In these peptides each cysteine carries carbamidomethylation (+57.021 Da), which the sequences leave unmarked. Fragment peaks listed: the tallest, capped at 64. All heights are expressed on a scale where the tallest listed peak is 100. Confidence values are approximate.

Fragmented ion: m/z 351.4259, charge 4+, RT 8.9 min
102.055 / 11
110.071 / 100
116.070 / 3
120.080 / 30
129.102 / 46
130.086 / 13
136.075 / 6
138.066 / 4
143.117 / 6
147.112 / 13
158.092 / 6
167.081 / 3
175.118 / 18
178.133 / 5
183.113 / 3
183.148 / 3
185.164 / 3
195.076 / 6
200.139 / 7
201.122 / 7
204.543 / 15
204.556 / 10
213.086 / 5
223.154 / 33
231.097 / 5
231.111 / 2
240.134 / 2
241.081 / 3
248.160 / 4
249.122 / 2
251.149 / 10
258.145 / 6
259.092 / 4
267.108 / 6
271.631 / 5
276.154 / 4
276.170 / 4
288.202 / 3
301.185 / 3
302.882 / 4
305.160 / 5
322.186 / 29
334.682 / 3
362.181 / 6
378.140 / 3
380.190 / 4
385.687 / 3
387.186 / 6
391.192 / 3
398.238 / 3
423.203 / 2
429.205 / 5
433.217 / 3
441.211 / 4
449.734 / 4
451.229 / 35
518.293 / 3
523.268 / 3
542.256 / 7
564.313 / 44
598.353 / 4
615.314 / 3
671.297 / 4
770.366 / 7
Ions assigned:
ion	m/z
y1 +K	147.112
y2 +E	276.154
y4 +HE	542.256
y4++	271.631
y5 +E	671.297
y6 +V	770.366
y6++	385.687
y7++ +K	449.734
y8++ +F	523.268
y1-H2O	129.102
y1-NH3	130.086
y2-H2O	258.145
y3-H2O	387.186
b5-H2O	615.314
a2	201.122
immonium E	102.055
immonium H	110.071
immonium F	120.080
Proposed peptides:
1) VEEFKVEHEEK | 99%
Modified residues: none
Molecular formula: C62H95N15O22
Calculated mass: 1401.6776 Da
Precursor error: -2.2 ppm
Explained intensity: 44%
Bonds covered: 7 of 10
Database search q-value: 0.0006
From protein: Isoform 3 of Titin (Ttn, A2ASS6-3)
Organism: Mus musculus
Measured neutral mass: 1401.674 Da

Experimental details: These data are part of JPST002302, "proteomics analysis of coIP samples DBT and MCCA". Organism of origin: Mus musculus. Recorded for this sample: genotype: wild type; treatment: anti-MCCA antibody pull-down. Digestion: trypsin. Spectra from Q Exactive, fragmentation method HCD.